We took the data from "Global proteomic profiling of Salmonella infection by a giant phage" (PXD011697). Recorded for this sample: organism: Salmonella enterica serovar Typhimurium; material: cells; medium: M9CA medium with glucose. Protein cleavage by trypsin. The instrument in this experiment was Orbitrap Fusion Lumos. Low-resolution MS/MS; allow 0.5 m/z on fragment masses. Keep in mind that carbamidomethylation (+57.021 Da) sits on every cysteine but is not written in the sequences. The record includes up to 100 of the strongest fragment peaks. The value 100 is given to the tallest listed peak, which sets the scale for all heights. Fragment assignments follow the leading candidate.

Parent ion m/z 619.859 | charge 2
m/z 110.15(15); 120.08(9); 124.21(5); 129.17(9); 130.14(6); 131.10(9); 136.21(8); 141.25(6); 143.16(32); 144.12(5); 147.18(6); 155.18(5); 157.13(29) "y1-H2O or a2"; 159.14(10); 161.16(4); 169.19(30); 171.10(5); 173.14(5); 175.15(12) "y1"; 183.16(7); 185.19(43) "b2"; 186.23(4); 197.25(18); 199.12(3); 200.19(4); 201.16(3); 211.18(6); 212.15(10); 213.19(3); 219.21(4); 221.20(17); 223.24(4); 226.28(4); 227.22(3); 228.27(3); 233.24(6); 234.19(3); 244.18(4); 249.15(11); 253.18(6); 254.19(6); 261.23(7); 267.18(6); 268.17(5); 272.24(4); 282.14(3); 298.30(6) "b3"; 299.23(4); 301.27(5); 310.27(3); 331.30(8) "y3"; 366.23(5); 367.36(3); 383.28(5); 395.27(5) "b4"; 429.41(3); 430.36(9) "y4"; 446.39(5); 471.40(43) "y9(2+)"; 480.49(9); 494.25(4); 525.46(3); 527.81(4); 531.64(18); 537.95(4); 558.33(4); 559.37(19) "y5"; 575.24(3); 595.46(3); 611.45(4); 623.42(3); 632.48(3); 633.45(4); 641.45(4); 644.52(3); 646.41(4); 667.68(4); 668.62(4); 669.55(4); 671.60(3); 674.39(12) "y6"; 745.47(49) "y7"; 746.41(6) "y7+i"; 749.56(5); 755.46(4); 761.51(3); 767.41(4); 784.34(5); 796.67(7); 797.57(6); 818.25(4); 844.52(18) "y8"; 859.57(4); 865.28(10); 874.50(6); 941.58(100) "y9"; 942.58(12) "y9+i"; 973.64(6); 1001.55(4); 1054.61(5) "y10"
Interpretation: AIIPVADEVGVR
Match probability: 0.99
PTMs: none | Chemical formula: C55H95N15O17 | Monoisotopic mass: 1237.7030 Da | Matched intensity: 42% | Bonds covered: 9 of 11 | Residues the ladder does not order: A1-I2, G10-V11